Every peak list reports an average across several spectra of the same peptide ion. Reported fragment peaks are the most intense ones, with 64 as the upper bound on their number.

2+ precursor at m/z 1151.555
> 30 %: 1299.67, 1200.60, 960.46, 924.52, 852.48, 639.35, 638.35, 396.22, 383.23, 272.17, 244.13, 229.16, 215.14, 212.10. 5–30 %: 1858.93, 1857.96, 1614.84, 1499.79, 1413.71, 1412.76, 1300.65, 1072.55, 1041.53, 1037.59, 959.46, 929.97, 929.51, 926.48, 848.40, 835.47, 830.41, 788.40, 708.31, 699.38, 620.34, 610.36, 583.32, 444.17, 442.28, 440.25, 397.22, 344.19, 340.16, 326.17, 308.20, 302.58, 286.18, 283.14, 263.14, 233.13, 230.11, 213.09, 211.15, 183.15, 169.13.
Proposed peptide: DPSGSPFN(deam)SLVQLEMEQGIPR (prob. 0.99)
Modified residues: deamidation on N8
Calculated monoisotopic mass: 2301.0947 Da
Share of listed intensity explained: 28%
Backbone bonds with an ion: 12 of 20
Organism: Escherichia coli
Ions assigned:
mz,ion
272.17,y2 +PR
442.28,y4 +GI
699.38,y6 +EQ
830.41,y7 +M
959.46,y8 +E
1072.55,y9 +L
1200.60,y10 +Q
1299.67,y11 +V
1412.76,y12 +L
1499.79,y13 +S
1858.93,y16 +PFN(deam)
929.97,y16(2+)
213.09,b2 +DP
444.17,b5 +SGS
396.22,internal QGIP
397.22,internal QGIP 13C

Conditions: Sample organism: Escherichia coli. Fragmentation was carried out by HCD.